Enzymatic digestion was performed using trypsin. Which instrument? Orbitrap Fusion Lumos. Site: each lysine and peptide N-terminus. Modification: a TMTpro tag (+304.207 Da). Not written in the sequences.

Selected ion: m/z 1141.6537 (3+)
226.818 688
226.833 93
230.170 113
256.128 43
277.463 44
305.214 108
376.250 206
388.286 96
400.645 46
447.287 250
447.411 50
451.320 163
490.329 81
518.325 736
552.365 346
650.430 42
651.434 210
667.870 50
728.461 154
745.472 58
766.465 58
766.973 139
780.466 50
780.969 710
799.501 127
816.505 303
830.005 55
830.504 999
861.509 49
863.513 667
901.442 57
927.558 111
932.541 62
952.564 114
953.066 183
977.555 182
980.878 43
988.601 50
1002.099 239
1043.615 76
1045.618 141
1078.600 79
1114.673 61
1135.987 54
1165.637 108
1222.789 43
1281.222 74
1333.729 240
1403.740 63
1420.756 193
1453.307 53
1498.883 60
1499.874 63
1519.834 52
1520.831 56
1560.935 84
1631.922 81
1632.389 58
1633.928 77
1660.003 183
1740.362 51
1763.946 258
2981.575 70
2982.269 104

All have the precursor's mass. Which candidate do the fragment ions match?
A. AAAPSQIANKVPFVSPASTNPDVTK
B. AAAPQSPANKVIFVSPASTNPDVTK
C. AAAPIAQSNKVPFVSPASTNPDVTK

C, peptide AAAPIAQSNKVPFVSPASTNPDVTK. The counts of b and y ions that match are 23 for A, 18 for B and 26 for C.

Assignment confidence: firm, 99%
What each peak is: SPA internal at 256.128, intact tag at 305.214, b1 at 376.250, b2 at 447.287, y1 at 451.320, a3 at 490.329, b3 at 518.325, y2 at 552.365, y3 at 651.434, b5 at 728.461, y4 at 766.465, b10++ at 780.969, b6 at 799.501, b11++ at 830.504, y5 at 863.513, b7 at 927.558, b13++ at 952.564, b13++ M+1 at 953.066, y6 at 977.555, b14++ at 1002.099, b15++ at 1045.618, y7 at 1078.600, y8 at 1165.637, y10 at 1333.729, y11-NH3 at 1403.740, y11 at 1420.756, y22++ at 1453.307, y12 at 1519.834, y12 M+1 at 1520.831, b10 at 1560.935, b11 at 1660.003, y14 at 1763.946